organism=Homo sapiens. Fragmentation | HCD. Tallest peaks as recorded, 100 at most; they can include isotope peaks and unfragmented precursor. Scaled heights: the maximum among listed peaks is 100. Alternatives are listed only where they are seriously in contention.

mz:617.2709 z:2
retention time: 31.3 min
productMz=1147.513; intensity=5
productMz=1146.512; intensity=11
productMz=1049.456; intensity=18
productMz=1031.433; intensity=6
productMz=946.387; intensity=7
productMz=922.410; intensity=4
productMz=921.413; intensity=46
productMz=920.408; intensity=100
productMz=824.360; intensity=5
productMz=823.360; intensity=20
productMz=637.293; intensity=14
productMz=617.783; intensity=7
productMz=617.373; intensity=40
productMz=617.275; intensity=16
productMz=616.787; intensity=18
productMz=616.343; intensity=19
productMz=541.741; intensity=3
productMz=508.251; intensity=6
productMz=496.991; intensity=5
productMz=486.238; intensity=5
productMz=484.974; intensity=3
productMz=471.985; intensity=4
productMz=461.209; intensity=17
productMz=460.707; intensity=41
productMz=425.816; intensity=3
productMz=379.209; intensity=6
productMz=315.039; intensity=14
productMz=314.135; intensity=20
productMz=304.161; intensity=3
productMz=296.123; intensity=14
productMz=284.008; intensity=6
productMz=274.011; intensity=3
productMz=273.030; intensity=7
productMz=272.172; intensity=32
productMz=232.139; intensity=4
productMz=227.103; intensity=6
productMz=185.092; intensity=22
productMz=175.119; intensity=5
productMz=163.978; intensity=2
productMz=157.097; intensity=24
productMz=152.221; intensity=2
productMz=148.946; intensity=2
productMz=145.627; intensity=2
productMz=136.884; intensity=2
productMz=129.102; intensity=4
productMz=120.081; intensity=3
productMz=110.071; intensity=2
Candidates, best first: {"SPEPGEEEFGR": "very high"}
Chemical formula: C52H76N14O21
Calculated monoisotopic mass: 1232.5309 Da
Error: -3.0 ppm
Backbone bonds with an ion: 9 of 10
Species: Homo sapiens
Marked peaks: 175.12 = y1; 232.14 = y2; 379.21 = y3; 508.25 = y4; 637.29 = y5; 823.36 = y7; 920.41 = y8; 460.71 = y8^2+; 1049.46 = y9; 1146.51 = y10; 185.09 = b2; 314.14 = b3; 1031.43 = y9-H2O; 296.12 = b3-H2O; 157.10 = a2; 617.28 = prec^2+; 227.10 = int. PE; 120.08 = imm(F); 461.21 = y8^2+ isotope; 824.36 = y7 isotope; 921.41 = y8 isotope; 922.41 = y8 2nd isotope; 1147.51 = y10 isotope